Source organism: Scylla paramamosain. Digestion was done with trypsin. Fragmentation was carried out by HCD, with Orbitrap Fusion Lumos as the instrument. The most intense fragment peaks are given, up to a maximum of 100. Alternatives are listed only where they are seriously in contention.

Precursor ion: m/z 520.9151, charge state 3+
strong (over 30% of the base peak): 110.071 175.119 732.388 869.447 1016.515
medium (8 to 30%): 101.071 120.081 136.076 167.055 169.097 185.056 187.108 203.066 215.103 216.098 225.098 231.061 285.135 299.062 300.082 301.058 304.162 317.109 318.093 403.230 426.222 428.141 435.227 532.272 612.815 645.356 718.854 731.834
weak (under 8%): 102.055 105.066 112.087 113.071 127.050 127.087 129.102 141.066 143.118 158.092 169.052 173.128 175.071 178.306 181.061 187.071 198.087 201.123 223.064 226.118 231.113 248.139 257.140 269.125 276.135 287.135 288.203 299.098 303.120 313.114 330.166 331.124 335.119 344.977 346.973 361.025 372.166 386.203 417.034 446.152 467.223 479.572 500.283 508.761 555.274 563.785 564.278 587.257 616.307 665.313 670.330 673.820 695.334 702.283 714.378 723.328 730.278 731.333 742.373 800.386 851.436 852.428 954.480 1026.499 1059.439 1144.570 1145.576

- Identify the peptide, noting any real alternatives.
  1) VDDSQFHSLEVER [99%]

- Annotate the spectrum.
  [(101.071, "imm. Q"), (102.055, "imm. E"), (110.071, "imm. H"), (112.087, "imm. R-NH3"), (120.081, "imm. F"), (158.092, "y1-NH3"), (173.128, "int SL-CO"), (175.071, "int DS-CO"), (175.119, "y1"), (185.056, "int DS-H2O"), (187.108, "a2"), (198.087, "int SQ-H2O"), (201.123, "int SL"), (203.066, "int DS"), (215.103, "b2"), (216.098, "int SQ"), (225.098, "int HS"), (231.061, "int DD"), (248.139, "int QF-CO"), (257.140, "int FH-CO"), (276.135, "int QF"), (285.135, "int FH"), (287.135, "y2-NH3"), (300.082, "int DDS-H2O"), (304.162, "y2"), (313.114, "int DSQ-H2O"), (318.093, "int DDS"), (330.166, "int SLE"), (331.124, "int DSQ"), (372.166, "int FHS"), (386.203, "y3-NH3"), (403.230, "y3"), (426.222, "y7-H2O 2+"), (435.227, "y7 2+"), (446.152, "int DDSQ"), (467.223, "int HSLE"), (508.761, "y8 2+"), (532.272, "y4"), (563.785, "y9-H2O 2+"), (564.278, "y9-NH3 2+"), (616.307, "y10 2+"), (645.356, "y5"), (673.820, "y11 2+"), (714.378, "y6-H2O"), (731.333, "y12 2+"), (732.388, "y6"), (851.436, "y7-H2O"), (852.428, "y7-NH3"), (869.447, "y7"), (1016.515, "y8"), (1144.570, "y9"), (1145.576, "y9 isotope")]

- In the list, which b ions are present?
  b2.